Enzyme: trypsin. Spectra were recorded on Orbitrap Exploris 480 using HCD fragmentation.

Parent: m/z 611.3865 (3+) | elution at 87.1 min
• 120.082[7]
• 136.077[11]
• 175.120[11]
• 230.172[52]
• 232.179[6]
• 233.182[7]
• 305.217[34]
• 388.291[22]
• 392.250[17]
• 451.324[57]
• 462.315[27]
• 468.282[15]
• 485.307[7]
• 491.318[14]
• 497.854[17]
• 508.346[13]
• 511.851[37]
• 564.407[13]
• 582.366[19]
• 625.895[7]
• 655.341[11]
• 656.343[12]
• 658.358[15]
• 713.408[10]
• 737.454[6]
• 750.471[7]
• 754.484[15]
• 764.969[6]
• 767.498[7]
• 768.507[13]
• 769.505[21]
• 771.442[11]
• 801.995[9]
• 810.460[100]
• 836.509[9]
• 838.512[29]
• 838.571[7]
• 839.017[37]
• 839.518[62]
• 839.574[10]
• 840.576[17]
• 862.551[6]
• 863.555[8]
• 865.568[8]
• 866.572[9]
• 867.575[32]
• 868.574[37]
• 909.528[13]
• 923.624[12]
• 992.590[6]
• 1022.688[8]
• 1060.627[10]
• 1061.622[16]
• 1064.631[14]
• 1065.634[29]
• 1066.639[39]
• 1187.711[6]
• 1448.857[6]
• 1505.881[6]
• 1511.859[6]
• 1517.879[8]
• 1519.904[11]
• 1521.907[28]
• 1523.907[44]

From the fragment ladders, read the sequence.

The precursor appears at m/z 611.3865 with charge 3+; its neutral mass is 1831.138 Da.

The y ladder begins at 19.018 (water plus a proton) and is read from the C-terminus:
y1 451.324: +432.306 = K(+304.21)
y2 582.366: +131.042 = M
y3 713.408: +131.042 = M
y4 810.460: +97.052 = P
y5 909.528: +99.068 = V
Difference between MH+ and the last y ion: 922.62 = residues left unassigned

b ladder, starting at 1.007 for a proton, read from the N-terminus:
b1 392.250: +391.243 = S with the terminal +304.21
b2 491.318: +99.068 = V
b3 923.624: +432.306 = K(+304.21)
b4 1022.688: +99.064 = V

Matched peptide: [TMTpro]-SVK[TMTpro]VPMMK[TMTpro]. Calculated mass: 1831.125 Da.

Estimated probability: 99%
Fragment assignments:
- y4, 810.460
- y1, 451.324
- b4 2+, 511.851
- intact tag, 305.217
- b3 2+, 462.315
- y2, 582.366
- b1, 392.250
- b2, 491.318
- y5, 909.528
- b3, 923.624
- y3, 713.408
- b4, 1022.688
- b6 2+, 625.895